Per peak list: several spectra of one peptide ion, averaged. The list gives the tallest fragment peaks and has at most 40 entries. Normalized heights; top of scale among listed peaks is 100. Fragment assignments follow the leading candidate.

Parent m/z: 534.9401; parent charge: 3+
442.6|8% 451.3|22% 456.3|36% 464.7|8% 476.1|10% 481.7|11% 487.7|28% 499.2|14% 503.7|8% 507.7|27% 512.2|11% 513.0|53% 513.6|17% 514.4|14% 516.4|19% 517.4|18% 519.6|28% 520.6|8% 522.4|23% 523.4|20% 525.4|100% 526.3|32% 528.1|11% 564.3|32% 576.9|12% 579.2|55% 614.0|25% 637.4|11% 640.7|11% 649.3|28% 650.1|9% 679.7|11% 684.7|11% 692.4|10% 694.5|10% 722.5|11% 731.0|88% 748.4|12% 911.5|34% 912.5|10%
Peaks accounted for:
y3 +EM[+15.9949]R: 451.3
y4 +Q: 579.2
y5 +L: 692.4
y8^2 +HNA: 507.7
y9^2 +I: 564.3
y10^2 +V: 614.0
y11^2 +A: 649.3
y12^2 +Y: 731.0
b5: 476.1
b9: 911.5
b9^2: 456.3
b10^2 +L: 513.0
b11^2 +Q: 576.9
b10-H2O^2: 503.7
b9 M+1: 912.5
Best hit: AAYAVIHNALQEM[+15.9949]R
Probability: 99%
Share of listed intensity explained: 50%
Bond coverage: 8 of 13

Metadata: The sample was taken from Schizosaccharomyces pombe. Fragmented by CID. MS2 resolution: low (0.5 m/z tolerance).